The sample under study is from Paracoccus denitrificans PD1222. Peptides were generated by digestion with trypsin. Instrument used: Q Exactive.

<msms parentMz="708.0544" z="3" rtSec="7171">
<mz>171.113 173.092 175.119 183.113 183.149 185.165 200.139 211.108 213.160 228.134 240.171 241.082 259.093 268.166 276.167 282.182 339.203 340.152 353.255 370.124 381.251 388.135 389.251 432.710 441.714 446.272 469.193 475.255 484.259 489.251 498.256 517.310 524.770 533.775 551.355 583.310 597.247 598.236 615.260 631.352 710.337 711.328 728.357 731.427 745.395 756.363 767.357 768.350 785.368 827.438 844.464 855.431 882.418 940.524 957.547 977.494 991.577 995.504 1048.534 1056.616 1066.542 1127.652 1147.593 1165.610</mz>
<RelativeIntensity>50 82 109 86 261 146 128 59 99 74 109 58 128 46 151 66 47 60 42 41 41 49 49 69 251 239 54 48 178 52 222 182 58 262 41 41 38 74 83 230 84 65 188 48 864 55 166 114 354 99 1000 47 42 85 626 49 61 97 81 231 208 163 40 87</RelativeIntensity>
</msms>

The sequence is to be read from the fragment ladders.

Precursor at m/z 708.0544 and 3+, hence neutral mass 2121.141 Da.

y-ion ladder, read starting at the C-terminus, from H2O plus a proton (19.018):
y1 175.119: +156.101 = R
y2 276.167: +101.048 = T
y3 389.251: +113.084 = L/I
y4 446.272: +57.021 = G
y5 517.310: +71.038 = A
y6 631.352: +114.042 = N
y7 745.395: +114.043 = N
y8 844.464: +99.069 = V
y9 957.547: +113.083 = L/I
y10 1056.616: +99.069 = V
y11 1127.652: +71.036 = A
Delta mass, final y ion to intact peptide (MH+): 994.50 = a gap (residues unknown)

b series | from N-terminus | start H+ (1.007):
b2 228.134: +227.127 = a mass that would fit A + R, or L/I + N, or Q + V
b? 615.260: +387.126 = a gap (residues unknown)
b? 785.368: +170.108 = a mass that would fit A + V, or G + L/I
b? 882.418: +97.050 = P
b? 995.504: +113.086 = L/I
b? 1066.542: +71.038 = A
b? 1165.610: +99.068 = V

Partial sequence: [227.127 Da][387.126 Da][170.108 Da]PLAVLVNNAGLTR. Read L as L or I.

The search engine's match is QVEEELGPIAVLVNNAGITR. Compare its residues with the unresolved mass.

The gap of 227.127 is QV, calculated 227.127.
The gap of 387.126 is EEE, calculated 387.128.
The gap of 170.108 is LG, calculated 170.106.
Calculated mass 2121.143 Da; observed 2121.141 Da.

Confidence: very high
Peak identities:
y1: 175.119
y2: 276.167
y3: 389.251
y4: 446.272
y5: 517.310
y6: 631.352
y7: 745.395
y8: 844.464
y9: 957.547
y10: 1056.616
y11: 1127.652
b2: 228.134
b5: 615.260
b7: 785.368
b8: 882.418
b9: 995.504
b10: 1066.542
b11: 1165.610
y8-NH3: 827.438
y9-NH3: 940.524
b2-NH3: 211.108
b3-NH3: 340.152
b4-NH3: 469.193
b5-H2O: 597.247
b5-NH3: 598.236
b6-H2O: 710.337
b7-H2O: 767.357
b9-H2O: 977.494
b10-H2O: 1048.534
b11-H2O: 1147.593
a2: 200.139
internal LG: 171.113
internal VL-CO: 185.165
internal VL: 213.160
internal EE-H2O: 241.082
internal EE: 259.093
internal LGP: 268.166
internal PIA: 282.182
internal GPIA: 339.203
internal EEE-H2O: 370.124
internal LGPI: 381.251
internal EEE: 388.135